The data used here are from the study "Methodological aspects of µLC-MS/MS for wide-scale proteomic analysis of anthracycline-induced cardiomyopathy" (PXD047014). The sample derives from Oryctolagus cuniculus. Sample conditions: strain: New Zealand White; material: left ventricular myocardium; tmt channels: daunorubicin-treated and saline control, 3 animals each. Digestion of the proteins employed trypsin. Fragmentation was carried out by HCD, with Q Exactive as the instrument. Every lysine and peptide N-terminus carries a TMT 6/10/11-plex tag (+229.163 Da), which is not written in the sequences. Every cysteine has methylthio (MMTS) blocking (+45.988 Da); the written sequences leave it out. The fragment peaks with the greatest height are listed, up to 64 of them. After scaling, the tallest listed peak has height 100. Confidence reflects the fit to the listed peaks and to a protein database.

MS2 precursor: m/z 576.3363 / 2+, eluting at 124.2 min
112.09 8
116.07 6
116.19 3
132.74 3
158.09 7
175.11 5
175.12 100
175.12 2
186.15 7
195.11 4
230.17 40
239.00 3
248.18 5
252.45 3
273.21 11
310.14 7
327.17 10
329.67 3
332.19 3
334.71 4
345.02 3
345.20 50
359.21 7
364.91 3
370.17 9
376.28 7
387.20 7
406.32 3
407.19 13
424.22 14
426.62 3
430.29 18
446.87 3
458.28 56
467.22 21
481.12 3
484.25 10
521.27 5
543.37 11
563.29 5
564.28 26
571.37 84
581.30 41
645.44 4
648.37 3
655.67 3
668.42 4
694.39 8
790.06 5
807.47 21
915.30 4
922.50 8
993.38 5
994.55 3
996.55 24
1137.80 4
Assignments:
mz,ion
175.12,y1
387.20,y3
484.25,y4
581.30,y5
694.39,y6
807.47,y7
345.20,b1
458.28,b2
571.37,b3
668.42,b4
158.09,y1-NH3
370.17,y3-NH3
467.22,y4-NH3
563.29,y5-H2O
564.28,y5-NH3
430.29,a2
543.37,a3
195.11,internal PP
310.14,internal PPD
407.19,internal PPPD
112.09,imm. R-NH3
230.17,intact tag
Possible sequences:
  DLLPPPDR, high
Molecular formula: C49[13C]4H87N12[15N]O15
Theoretical neutral mass: 1150.6549 Da
Intensity explained: 75%
Bonds covered: 6 of 7
Measured neutral mass: 1150.658 Da
Order not shown by the fragments: P6-D7